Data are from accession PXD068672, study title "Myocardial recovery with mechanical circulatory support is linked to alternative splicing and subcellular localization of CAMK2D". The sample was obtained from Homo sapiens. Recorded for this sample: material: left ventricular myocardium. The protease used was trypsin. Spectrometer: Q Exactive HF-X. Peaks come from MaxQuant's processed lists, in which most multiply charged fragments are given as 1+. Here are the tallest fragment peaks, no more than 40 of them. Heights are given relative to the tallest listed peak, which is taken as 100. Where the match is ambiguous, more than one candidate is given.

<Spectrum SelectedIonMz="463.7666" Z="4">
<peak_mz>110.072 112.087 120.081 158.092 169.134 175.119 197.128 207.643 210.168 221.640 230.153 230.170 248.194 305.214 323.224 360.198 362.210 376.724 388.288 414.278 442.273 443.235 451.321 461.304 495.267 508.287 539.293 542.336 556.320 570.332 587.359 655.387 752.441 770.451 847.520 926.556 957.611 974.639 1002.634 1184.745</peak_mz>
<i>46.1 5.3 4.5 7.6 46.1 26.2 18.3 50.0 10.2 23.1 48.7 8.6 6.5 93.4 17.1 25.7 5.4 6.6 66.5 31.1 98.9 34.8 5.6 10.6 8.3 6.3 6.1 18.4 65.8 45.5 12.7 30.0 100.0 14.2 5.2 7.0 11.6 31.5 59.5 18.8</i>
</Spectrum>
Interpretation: (tmtpro)-HQK(tmtpro)PVLT(ph)GQR
Reliability: 99%
Alternative assignments: nothing close
Modifications: a TMTpro tag on the N-terminus, a TMTpro tag on K3 and phosphorylation on T7; Formula: C66[13C]14H137N20[15N]4O23P; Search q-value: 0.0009; Residues whose order the peaks leave open: P4-T7, G8-Q9
Labelled peaks: 110.072 [immonium H]; 112.087 [immonium R-NH3]; 158.092 [y1-NH3+]; 169.134 [int. PV-CO]; 175.119 [y1+]; 197.128 [int. PV]; 221.640 [b1++]; 305.214 [cleaved tag]; 360.198 [y3+]; 376.724 [y7-H3PO4++]; 414.278 [a1+]; 442.273 [b1+]; 443.235 [y4-H3PO4+]; 542.336 [a2+]; 556.320 [y5-H3PO4+]; 570.332 [b2+]; 655.387 [y6-H3PO4+]; 752.441 [y7-H3PO4+]; 974.639 [a3+]; 1002.634 [b3+]; 1184.745 [y8-H3PO4+]